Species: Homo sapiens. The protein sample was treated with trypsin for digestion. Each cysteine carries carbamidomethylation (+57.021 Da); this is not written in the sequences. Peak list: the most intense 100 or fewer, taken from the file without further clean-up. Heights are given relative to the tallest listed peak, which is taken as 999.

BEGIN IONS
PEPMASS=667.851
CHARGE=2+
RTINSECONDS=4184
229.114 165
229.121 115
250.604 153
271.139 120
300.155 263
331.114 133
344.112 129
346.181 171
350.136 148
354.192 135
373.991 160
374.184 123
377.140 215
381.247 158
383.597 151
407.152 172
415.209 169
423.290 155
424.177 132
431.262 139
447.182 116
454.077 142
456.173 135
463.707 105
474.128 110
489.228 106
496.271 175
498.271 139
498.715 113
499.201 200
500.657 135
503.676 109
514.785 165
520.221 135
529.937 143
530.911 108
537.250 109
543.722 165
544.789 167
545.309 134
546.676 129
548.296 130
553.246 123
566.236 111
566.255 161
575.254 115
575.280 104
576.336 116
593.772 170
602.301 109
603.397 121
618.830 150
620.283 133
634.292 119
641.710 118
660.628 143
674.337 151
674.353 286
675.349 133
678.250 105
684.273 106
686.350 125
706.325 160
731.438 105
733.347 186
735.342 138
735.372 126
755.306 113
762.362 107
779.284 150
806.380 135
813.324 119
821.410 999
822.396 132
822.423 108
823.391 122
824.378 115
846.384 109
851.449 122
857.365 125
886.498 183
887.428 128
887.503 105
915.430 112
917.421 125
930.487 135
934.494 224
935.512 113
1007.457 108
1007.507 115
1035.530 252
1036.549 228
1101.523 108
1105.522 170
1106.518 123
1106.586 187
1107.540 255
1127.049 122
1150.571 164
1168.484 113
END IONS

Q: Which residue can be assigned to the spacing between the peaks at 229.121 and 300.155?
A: The gap comes to 71.034. The residue that fits is alanine (A), residue mass 71.037.

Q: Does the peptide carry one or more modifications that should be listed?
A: Negative.

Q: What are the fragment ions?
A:
545.309  y4
674.353  y5
821.410  y6
934.494  y7
1035.530  y8
1106.586  y9
229.121  b2
300.155  b3
544.789  y9-H2O 2+
496.271  b5-H2O

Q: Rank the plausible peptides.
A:
  DLATLFEELQR (secure, 99%)

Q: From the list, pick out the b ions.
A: b2 and b3.

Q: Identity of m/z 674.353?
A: The ion y5 gives the peak at m/z 674.353; it corresponds to the last 5 residues (EELQR), charge 1+.